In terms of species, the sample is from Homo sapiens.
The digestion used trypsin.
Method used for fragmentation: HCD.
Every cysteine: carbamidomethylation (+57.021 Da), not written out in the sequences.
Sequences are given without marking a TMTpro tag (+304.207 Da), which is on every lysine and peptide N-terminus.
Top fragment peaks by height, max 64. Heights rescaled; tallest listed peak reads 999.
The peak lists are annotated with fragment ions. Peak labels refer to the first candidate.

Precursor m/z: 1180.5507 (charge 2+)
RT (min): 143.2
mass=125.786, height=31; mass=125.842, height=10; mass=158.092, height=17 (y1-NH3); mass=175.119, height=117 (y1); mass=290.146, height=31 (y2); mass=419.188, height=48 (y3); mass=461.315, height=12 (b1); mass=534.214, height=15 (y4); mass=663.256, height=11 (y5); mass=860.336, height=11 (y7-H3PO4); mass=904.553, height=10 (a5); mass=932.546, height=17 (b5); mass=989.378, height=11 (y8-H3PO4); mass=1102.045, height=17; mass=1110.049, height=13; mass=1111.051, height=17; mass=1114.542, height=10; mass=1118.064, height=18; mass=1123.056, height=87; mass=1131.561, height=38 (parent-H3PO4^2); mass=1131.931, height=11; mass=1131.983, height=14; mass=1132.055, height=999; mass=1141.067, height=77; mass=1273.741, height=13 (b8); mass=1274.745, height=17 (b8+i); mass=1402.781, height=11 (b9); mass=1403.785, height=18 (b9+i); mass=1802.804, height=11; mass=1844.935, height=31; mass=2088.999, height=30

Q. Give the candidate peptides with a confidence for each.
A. RTIQEVLEEQS[Phospho]EDEDR
Confidence in the match: 0.99
Other contenders: nothing close

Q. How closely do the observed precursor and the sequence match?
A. The theoretical m/z is 1180.5505, which gives an error of +0.1 ppm.

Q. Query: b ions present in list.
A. b1, b5, b8 and b9.

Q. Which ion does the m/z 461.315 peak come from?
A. Identity of m/z 461.315: b1 - the first residue (R), charge 1+.